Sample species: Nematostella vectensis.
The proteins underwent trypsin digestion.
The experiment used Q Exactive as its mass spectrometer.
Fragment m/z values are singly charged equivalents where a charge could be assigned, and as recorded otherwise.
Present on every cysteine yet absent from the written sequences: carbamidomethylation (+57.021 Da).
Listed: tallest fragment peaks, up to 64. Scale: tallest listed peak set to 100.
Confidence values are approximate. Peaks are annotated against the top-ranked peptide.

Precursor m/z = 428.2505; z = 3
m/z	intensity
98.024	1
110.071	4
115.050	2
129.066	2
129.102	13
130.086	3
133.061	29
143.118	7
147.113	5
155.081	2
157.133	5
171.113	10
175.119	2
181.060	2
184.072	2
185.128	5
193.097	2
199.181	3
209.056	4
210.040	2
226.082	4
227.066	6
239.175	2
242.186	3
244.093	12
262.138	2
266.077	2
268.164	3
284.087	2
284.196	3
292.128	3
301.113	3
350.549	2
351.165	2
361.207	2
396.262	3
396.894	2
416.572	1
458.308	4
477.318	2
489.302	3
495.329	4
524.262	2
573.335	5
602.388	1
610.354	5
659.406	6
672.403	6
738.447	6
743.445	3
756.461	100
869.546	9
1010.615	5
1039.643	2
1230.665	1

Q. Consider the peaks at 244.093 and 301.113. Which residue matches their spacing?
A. The residue matching the gap of 57.020 is glycine (G), residue mass 57.021.

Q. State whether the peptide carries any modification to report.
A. No.

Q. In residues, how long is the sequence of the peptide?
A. Length: 12 residues.

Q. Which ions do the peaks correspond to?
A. y1 +K = 147.113, y2 +D = 262.138, y3 +V = 361.207, y4 +K = 489.302, y5 +I = 602.388, y6 +G = 659.406, y7 +P = 756.461, y8 +I = 869.546, y10 +GI = 1039.643, b2 +DQ = 244.093, b3 +G = 301.113, y1-H2O = 129.102, y1-NH3 = 130.086, y7-H2O = 738.447, b2-H2O = 226.082, b2-NH3 = 227.066, b3-NH3 = 284.087, internal GI-CO = 143.118, internal PG = 155.081, internal GI = 171.113, internal IK = 242.186, internal IPG = 268.164, internal GII = 284.196, internal PGIK = 396.262, internal PGIKV = 495.329, internal PGIKVD = 610.354

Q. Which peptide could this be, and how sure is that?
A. {"DQGIIPGIKVDK": 0.99}

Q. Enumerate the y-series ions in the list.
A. y1, y2, y3, y4, y5, y6, y7, y8 and y10.

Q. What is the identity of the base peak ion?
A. The ion y7 accounts for m/z 756.461: the last 7 residues (PGIKVDK), charge 1+.

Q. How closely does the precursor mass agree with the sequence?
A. theoretical_mz=428.2504; error=+0.3 ppm.

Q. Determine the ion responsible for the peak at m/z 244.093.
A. What appears at m/z 244.093 is b2, namely the first 2 residues (DQ), charge 1+.